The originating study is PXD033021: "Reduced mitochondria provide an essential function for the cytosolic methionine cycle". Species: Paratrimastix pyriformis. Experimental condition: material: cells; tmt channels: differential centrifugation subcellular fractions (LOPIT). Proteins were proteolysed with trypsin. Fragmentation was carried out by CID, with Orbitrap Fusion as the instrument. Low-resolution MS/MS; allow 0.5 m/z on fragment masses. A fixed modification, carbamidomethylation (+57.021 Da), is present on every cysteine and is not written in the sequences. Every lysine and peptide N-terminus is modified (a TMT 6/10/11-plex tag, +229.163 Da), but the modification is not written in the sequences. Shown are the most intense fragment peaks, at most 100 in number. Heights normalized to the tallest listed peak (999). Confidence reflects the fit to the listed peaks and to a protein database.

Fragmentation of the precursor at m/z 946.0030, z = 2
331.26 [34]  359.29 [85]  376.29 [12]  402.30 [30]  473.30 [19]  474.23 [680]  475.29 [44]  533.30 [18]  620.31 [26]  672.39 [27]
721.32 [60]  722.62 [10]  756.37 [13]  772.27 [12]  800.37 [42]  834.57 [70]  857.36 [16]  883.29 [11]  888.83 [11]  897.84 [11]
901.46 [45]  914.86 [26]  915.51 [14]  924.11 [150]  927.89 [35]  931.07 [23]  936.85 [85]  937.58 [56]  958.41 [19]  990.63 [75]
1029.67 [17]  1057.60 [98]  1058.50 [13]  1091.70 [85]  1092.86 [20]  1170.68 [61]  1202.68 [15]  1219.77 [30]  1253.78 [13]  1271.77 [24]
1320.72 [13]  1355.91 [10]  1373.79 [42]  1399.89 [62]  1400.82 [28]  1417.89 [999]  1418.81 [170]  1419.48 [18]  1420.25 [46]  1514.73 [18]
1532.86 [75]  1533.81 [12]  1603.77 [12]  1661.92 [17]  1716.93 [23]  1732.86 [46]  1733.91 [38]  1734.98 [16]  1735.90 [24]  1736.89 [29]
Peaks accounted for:
620.31 → y6+
721.32 → y7+
834.57 → y8+
990.63 → y10+
1091.70 → y11+
1219.77 → y12+
1417.89 → y14+
1532.86 → y15+
359.29 → b1+
474.23 → b2+
672.39 → b4+
800.37 → b5+
901.46 → b6+
1057.60 → b8+
1170.68 → b9+
1271.77 → b10+
1716.93 → b15+
1399.89 → y14-H2O+
331.26 → a1+
936.85 → precursor-H2O++
475.29 → b2+ M+1
1058.50 → b8+ M+1
1092.86 → y11+ M+1
1418.81 → y14+ M+1
1533.81 → y15+ M+1
Call: EDPTQTGVITSTSGLR
Probability: 0.99
Mods: only the fixed ones; Mass error: +0.9 ppm; Matched intensity: 77%; Bond coverage: 9 of 15; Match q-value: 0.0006; Protein: Phosphoenolpyruvate synthase (PAPYR_4885, A0ABQ8UKY7); Taxon: Paratrimastix pyriformis; Order taken from the database: P3-T4, G7-V8, S11-L15